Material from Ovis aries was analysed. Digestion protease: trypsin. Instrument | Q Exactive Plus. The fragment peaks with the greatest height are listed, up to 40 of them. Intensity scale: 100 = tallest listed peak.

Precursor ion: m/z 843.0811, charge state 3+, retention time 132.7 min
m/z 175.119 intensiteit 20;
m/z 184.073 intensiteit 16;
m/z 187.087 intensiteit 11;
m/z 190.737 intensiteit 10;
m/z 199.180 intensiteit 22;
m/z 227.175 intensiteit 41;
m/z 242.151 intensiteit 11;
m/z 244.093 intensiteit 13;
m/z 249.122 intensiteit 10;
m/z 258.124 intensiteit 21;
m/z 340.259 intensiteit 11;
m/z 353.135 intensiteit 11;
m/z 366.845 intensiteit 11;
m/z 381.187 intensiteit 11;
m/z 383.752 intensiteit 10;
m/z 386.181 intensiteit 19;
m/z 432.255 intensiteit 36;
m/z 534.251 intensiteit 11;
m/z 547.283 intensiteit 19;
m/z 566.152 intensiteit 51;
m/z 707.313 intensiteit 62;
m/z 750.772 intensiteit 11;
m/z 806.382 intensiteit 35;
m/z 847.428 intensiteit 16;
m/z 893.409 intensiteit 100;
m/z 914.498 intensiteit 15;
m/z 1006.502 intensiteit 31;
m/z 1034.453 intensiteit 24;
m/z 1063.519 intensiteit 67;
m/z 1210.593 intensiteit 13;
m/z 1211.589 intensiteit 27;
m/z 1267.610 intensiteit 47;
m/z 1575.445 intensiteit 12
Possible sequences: {"AWQYLENEILGFGISVC(cam)DSLGR": 0.99}
Formula: C113H171N29O35S
Calculated mass: 2526.2213 Da
Precursor mass error: +0.1 ppm
Matched intensity: 70%
Backbone bonds with an ion: 13 of 21
Neutral mass: 2526.221 Da
Order not shown by the fragments: A1-W2, Y4-E8, S19-G21
Peak labels: 893.409: y8, 1063.519: y10, 707.313: y6, 1267.610: y12, 227.175: internal IL, 432.255: y4, 806.382: y7, 1006.502: y9, 1034.453: b8, 199.180: internal IL-CO, 258.124: b2, 175.119: y1, 386.181: b3, 547.283: y5, 1210.593: y11, 244.093: internal EN, 534.251: internal QYLE